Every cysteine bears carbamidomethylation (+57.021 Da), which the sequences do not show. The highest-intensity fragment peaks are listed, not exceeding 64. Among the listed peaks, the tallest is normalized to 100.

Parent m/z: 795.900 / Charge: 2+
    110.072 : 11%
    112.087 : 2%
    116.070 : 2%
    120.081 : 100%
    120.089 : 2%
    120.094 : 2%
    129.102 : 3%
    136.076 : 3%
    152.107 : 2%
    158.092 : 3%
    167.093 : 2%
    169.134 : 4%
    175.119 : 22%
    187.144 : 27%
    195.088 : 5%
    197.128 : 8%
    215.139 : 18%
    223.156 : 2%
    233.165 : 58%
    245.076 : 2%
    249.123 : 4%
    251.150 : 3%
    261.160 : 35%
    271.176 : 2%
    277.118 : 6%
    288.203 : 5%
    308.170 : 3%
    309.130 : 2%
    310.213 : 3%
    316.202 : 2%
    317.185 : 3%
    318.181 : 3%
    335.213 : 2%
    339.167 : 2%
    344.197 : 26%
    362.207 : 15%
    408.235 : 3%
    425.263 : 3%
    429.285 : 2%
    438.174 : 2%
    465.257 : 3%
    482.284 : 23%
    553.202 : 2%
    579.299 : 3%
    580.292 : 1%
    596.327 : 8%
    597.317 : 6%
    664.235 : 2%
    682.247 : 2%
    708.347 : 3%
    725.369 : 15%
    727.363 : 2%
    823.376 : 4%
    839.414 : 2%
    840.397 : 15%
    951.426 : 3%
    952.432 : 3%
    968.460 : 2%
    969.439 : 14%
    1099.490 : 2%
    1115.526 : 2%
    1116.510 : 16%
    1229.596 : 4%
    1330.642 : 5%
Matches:
  FLTLFEN[Deamidated]ENGHIR, probability 0.90
  FLTLFENEN[Deamidated]GHIR, probability 0.10
The doubt is over which residue is modified.
Modified residues: deamidation on N7
Molecular formula: C72H107N19O22
Bond coverage: 11 of 12
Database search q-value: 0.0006
Measured neutral mass: 1589.785 Da
Labelled peaks, assuming the first:
110.07	imm. H
112.09	imm. R-17
120.08	imm. F
158.09	y1-17
167.09	int. GH-28
175.12	y1
187.14	int. LT-28
195.09	int. GH
197.13	int. LT-18
215.14	int. LT
223.16	int. HI-28
233.17	a2
245.08	int. EN[Deamidated]
249.12	int. FE-28
251.15	int. HI
261.16	b2
271.18	y2-17
277.12	int. FE
288.20	y2
308.17	int. GHI
309.13	int. NGH
344.20	b3-18
362.21	b3
408.24	y3-17
425.26	y3
438.17	int. ENGH
465.26	y4-17
482.28	y4
579.30	y5-17
596.33	y5
708.35	y6-17
725.37	y6
823.38	y7-17
840.40	y7
951.43	y8-18
952.43	y8-18 iso1
969.44	y8
1099.49	y9-17
1116.51	y9
1229.60	y10
1330.64	y11

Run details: Digestion enzyme: trypsin. Acquired with HCD fragmentation.